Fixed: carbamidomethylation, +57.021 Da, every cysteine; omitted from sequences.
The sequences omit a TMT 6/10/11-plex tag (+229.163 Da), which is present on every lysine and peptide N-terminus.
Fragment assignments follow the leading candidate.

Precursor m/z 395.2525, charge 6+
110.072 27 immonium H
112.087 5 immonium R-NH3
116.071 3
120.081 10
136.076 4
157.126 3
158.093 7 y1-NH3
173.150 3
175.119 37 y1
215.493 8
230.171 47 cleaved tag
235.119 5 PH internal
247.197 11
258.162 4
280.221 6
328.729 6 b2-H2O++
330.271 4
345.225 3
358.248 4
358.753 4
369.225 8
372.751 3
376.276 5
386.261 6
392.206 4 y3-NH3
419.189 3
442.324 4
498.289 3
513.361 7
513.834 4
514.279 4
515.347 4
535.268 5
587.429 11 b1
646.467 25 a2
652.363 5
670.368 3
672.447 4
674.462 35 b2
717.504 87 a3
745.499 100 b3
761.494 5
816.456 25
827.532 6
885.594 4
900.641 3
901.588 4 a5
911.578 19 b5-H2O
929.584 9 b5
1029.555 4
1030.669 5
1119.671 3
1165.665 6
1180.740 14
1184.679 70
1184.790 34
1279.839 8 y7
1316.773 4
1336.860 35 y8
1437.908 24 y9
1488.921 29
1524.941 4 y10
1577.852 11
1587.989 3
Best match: KSAPSTGGVKKPHR
Probability correct: 99%
Could also be: -
Elemental formula: C94[13C]16H188N26[15N]4O26; Calculated monoisotopic mass: 2365.4729 Da; Error: -0.7 ppm; Matched intensity: 58%; Bond coverage: 8 of 13; Protein's organism: Homo sapiens; Neutral mass: 2365.471 Da

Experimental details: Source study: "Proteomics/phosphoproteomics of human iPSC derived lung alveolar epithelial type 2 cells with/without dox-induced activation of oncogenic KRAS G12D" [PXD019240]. Taxonomy: Homo sapiens. The sample: strain: iPSC line with NKX2-1 GFP and SFTPC tdTomato reporters; material: iPSC-derived alveolar epithelial type 2 cells; genotype: doxycycline-inducible KRAS G12D in AAVS1; extract: whole proteome; tmt mix: doxycycline vs vehicle. The protease used was trypsin. Instrument used: Q Exactive HF-X. The software merged each recognised isotope cluster into one peak at charge 1.